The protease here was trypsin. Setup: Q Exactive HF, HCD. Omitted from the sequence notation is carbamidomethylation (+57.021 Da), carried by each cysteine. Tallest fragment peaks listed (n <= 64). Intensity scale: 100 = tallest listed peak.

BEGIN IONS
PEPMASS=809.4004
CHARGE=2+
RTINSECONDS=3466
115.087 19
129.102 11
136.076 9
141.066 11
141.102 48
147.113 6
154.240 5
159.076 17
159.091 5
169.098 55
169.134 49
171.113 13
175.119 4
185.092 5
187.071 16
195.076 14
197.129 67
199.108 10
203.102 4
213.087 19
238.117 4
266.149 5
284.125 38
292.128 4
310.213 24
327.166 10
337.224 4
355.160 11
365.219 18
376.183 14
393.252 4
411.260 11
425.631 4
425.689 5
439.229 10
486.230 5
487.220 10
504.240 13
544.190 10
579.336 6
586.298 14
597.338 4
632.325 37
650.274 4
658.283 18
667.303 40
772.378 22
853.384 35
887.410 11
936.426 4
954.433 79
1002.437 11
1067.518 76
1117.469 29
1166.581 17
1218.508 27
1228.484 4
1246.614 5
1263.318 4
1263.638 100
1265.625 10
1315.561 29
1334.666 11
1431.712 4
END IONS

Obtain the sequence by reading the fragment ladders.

Since the precursor at m/z 809.4004 has charge 2+, its neutral mass is 1616.786 Da.

y series, read from the C-terminus, starting from water plus a proton (19.018):
y1 147.113: +128.095 = K
y3 376.183: +229.070 = a gap that fits D + N (order open)
y4 504.240: +128.057 = Q
y5 667.303: +163.063 = Y
y6 853.384: +186.081 = W
y7 954.433: +101.049 = T
y8 1067.518: +113.085 = L/I
y9 1166.581: +99.063 = V
y10 1263.638: +97.057 = P
y11 1334.666: +71.028 = A
y12 1431.712: +97.046 = P
Taking the last y ion from MH+ leaves 186.08 = a gap that fits W, or A + D, or E + G, or S + V (order open)

b ladder, starting at 1.007 for a proton, read from the N-terminus:
b 187.071: +186.064 = a gap that fits W, or A + D, or E + G (order open)
b 284.125: +97.054 = P
b 355.160: +71.035 = A

Putting the steps together: {186.064}PAPVLTWYQ{229.070}K. This is not a full sequence. Read L as L or I.

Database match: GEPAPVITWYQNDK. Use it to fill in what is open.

The gap of 186.064 is GE, calculated 186.064.
The gap of 229.070 is ND, calculated 229.070.
Whole peptide: calculated 1616.783 Da, measured 1616.786.

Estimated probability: 99%
Peak identities: 129.10 (y1-H2O) | 136.08 (Imm-Y) | 141.10 (internal PA-CO) | 147.11 (y1) | 159.08 (a2) | 159.09 (Imm-W) | 169.10 (internal PA) | 169.13 (internal PV-CO) | 187.07 (b2) | 197.13 (internal PV) | 266.15 (internal PAP) | 284.13 (b3) | 292.13 (internal YQ) | 310.21 (internal PVI) | 327.17 (a4) | 355.16 (b4) | 365.22 (internal PAPV) | 376.18 (y3) | 411.26 (internal PVIT) | 486.23 (y4-H2O) | 487.22 (y4-NH3) | 504.24 (y4) | 597.34 (internal PVITW) | 632.33 (y10++) | 650.27 (y5-NH3) | 667.30 (y5) | 772.38 (y13-NH3++) | 853.38 (y6) | 936.43 (y7-H2O) | 954.43 (y7) | 1067.52 (y8) | 1166.58 (y9) | 1246.61 (y10-NH3) | 1263.64 (y10) | 1334.67 (y11) | 1431.71 (y12)